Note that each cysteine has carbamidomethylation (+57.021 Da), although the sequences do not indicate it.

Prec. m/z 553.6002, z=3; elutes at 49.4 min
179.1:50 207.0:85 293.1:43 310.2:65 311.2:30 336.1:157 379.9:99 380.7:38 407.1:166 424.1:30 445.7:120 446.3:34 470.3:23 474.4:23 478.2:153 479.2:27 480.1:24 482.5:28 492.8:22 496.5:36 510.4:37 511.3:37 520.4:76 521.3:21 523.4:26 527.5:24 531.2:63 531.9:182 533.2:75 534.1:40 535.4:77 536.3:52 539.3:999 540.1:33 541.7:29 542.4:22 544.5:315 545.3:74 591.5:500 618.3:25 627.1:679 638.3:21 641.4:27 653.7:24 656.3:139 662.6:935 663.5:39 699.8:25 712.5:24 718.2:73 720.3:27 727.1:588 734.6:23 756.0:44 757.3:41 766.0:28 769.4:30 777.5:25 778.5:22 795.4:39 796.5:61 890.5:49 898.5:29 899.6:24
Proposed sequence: (+43.01)-YEAAAANRIGEAHDK, 85%
PTMs: carbamylation on the N-terminus | Formula: C69H107N23O25 | Monoisotopic mass: 1657.7808 Da | Explained intensity: 53% | Bond coverage: 7 of 14 | From protein: Diaminopimelate decarboxylase (lysA, P23630) | Organism: Bacillus subtilis | Measured neutral mass: 1657.779 Da | Stretches of unproven order: A5-R8, G10-E11, A12-K15
Fragment assignments:
179.1 a1
207.0 b1
336.1 b2
407.1 b3
445.7 b8^2
470.3 y4
478.2 b4
479.2 b4 M+1
591.5 y11^2
627.1 y12^2
656.3 y6
662.6 y13^2
727.1 y14^2
769.4 y7
890.5 b8

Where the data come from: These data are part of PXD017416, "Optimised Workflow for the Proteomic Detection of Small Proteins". Organism: Bacillus subtilis subsp. subtilis str. 168. Sample details: strain: 168 trp+; material: cells; extract: Lys-C digest; method: LTQ Orbitrap Elite, CID. The fragments were produced by CID. MS2 resolution: low (0.5 m/z tolerance).